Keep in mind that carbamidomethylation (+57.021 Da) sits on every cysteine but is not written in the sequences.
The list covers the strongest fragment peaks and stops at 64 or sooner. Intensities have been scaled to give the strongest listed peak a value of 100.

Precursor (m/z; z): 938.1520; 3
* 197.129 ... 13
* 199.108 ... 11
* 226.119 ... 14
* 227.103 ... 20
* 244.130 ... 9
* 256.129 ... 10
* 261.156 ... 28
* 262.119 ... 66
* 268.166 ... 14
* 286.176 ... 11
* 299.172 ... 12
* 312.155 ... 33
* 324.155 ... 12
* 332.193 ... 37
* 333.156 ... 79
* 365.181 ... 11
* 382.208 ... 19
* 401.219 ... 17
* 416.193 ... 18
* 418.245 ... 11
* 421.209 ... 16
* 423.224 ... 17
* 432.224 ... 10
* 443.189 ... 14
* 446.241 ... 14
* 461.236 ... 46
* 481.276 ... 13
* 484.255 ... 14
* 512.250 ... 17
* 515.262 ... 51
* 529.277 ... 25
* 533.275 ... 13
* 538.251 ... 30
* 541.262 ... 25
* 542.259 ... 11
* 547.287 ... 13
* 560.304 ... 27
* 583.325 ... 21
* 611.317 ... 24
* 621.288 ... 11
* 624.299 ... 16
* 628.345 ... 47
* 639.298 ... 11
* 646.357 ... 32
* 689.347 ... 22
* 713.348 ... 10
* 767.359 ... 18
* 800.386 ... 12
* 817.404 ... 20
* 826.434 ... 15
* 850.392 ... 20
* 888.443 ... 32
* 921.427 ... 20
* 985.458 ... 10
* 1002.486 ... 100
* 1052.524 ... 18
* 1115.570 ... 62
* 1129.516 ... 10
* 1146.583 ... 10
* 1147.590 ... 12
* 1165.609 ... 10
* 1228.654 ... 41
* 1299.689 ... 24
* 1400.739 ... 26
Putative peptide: FNALTVPEPVDTQTALINAQEVEANK, probability 99%
Molecular formula: C123H198N32O43 | Calculated mass: 2811.4291 Da | Error: +1.8 ppm | Intensity explained: 69% | Cleavages seen: 17 of 25 | Protein: ATP synthase subunit d, mitochondrial (atp5pd, A0A8P4KGJ6) | Residues: 74-99 | Protein's organism: Dicentrarchus labrax | Residues whose order the peaks leave open: F1-N2, P7-Q13, N25-K26
Ions assigned: VP internal at 197.129, PE-CO internal at 199.108, PE internal at 227.103, y2-NH3 at 244.130, y2 at 261.156, b2 at 262.119, ALT-H2O internal at 268.166, ALT internal at 286.176, NAL internal at 299.172, PVD internal at 312.155, PEP internal at 324.155, y3 at 332.193, b3 at 333.156, a4 at 418.245, VPEP internal at 423.224, NAQE internal at 443.189, b4 at 446.241, y4 at 461.236, b5-H2O at 529.277, PEPVD internal at 538.251, PVDTQ internal at 541.262, b5 at 547.287, y5 at 560.304, b6-H2O at 628.345, PEPVDT internal at 639.298, b6 at 646.357, y6 at 689.347, y7-NH3 at 800.386, y7 at 817.404, y8 at 888.443, y9-NH3 at 985.458, y9 at 1002.486, y10 at 1115.570, y11 at 1228.654, y12 at 1299.689, y13 at 1400.739

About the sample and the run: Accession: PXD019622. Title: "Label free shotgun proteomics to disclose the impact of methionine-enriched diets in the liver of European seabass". The sample comes from Dicentrarchus labrax. The sample: material: liver; time: 85 days of feeding. The protein sample was treated with trypsin for digestion. The spectra were recorded on Q Exactive.